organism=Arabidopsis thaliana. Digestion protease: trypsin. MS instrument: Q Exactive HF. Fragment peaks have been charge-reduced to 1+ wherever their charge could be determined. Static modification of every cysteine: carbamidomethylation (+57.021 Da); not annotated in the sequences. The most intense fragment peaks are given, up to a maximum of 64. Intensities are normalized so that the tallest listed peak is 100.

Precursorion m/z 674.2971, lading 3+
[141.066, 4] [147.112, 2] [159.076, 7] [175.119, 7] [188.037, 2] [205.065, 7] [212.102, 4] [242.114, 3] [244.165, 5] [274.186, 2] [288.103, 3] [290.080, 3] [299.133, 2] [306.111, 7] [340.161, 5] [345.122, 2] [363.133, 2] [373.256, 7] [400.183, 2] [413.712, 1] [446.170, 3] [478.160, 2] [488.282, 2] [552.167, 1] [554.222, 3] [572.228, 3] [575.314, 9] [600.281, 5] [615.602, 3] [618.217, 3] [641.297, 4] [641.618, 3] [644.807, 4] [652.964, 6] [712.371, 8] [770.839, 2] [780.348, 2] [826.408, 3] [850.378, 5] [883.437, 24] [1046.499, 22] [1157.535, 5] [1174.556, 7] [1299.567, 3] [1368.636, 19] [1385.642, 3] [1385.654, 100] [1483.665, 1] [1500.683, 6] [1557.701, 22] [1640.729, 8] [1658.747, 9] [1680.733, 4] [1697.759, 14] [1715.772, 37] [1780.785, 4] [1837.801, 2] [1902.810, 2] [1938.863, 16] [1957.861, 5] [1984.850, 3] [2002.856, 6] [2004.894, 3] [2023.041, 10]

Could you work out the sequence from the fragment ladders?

Neutral precursor mass: 2019.869 Da, from m/z 674.2971 at charge 3+.

Here is the y series, read from the C-terminus and starting from water plus a proton (19.018):
y1 175.119: +156.101 = R
y2 274.186: +99.067 = V
y3 373.256: +99.070 = V
y4 488.282: +115.026 = D
y5 575.314: +87.032 = S
y6 712.371: +137.057 = H
y7 826.408: +114.037 = N
y8 883.437: +57.029 = G
y9 1046.499: +163.062 = Y
y10 1174.556: +128.057 = Q
y12 1385.654: +211.098 = a gap consistent with N + P
y13 1500.683: +115.029 = D
y14 1557.701: +57.018 = G
y15 1658.747: +101.046 = T
y16 1715.772: +57.025 = G
Difference between MH+ and the last y ion: 305.10 = an unresolved gap

Here is the b series, read from the N-terminus and starting from a proton (1.007):
b2 159.076: +158.069 = a gap consistent with A + S, or G + T
b3 306.111: +147.035 = M(+15.99)
b4 363.133: +57.022 = G

Result: <158.069>M(ox)GTGD<211.098>QYGNHSDVVR, incomplete where a mass is shown.

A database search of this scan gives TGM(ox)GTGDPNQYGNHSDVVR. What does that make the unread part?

158.069: TG, 158.069 by calculation
211.098: PN, 211.096 by calculation
Peptide mass: 2019.870 Da (calculated).

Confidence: very strong
Fragment annotation:
ion	m/z
b2-H2O	141.066
b2	159.076
y1	175.119
GM(ox) internal	205.065
PN internal	212.102
b3-CH4SO	242.114
y2	274.186
b3-H2O	288.103
b4-CH4SO	299.133
b3	306.111
PNQ internal	340.161
b4-H2O	345.122
b4	363.133
y3	373.256
b5-CH4SO	400.183
y7++	413.712
b5-H2O	446.170
y4	488.282
b7-CH4SO	572.228
y5	575.314
b7-H2O	618.217
y11++	644.807
precursor-CH4SO+++	652.964
y6	712.371
y14-NH3++	770.839
y7	826.408
y8	883.437
y9	1046.499
y10-NH3	1157.535
y10	1174.556
y12-NH3	1368.636
y12	1385.654
y13-NH3	1483.665
y13	1500.683
y14	1557.701
y15-H2O	1640.729
y15	1658.747
y16-H2O	1697.759
y16	1715.772
y18-NH3	1902.810